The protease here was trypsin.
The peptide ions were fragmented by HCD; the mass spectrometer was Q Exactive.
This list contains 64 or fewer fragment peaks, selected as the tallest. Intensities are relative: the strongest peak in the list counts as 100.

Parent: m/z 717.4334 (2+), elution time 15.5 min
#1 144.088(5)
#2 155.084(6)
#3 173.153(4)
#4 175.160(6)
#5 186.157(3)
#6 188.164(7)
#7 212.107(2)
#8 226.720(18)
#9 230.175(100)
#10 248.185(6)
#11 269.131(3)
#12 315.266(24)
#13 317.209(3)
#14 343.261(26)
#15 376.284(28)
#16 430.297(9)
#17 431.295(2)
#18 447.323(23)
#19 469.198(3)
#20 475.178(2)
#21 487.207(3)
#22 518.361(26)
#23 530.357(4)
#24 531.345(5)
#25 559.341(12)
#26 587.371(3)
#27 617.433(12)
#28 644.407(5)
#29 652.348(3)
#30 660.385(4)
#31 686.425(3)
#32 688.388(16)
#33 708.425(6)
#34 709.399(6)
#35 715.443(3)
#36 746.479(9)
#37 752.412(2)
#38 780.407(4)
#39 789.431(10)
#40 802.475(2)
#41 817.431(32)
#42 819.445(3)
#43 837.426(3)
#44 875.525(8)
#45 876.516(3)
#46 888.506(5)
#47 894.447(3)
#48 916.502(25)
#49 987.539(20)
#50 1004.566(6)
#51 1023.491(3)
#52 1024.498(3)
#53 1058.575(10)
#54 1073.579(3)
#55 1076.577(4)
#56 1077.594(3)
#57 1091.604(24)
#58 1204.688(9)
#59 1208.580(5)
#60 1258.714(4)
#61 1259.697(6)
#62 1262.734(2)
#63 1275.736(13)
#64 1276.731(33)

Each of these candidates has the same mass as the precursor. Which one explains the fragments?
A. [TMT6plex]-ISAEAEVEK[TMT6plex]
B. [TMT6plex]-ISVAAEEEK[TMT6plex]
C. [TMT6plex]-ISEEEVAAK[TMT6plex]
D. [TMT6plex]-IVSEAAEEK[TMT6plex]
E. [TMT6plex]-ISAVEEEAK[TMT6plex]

Which one? C, [TMT6plex]-ISEEEVAAK[TMT6plex].

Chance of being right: 99%
Marked peaks: 376.28 y1, 447.32 y2, 518.36 y3, 617.43 y4, 746.48 y5, 875.53 y6, 1004.57 y7, 1091.60 y8, 343.26 b1, 430.30 b2, 559.34 b3, 688.39 b4, 817.43 b5, 916.50 b6, 987.54 b7, 1058.58 b8, 1073.58 y8-H2O, 315.27 a1, 531.35 a3, 660.39 a4, 789.43 a5, 888.51 a6, 708.43 precursor-H2O(2+), 475.18 internal-SEEE, 487.21 internal-EEEV, 230.18 whole tag, 431.30 b2 M+1, 876.52 y6 M+1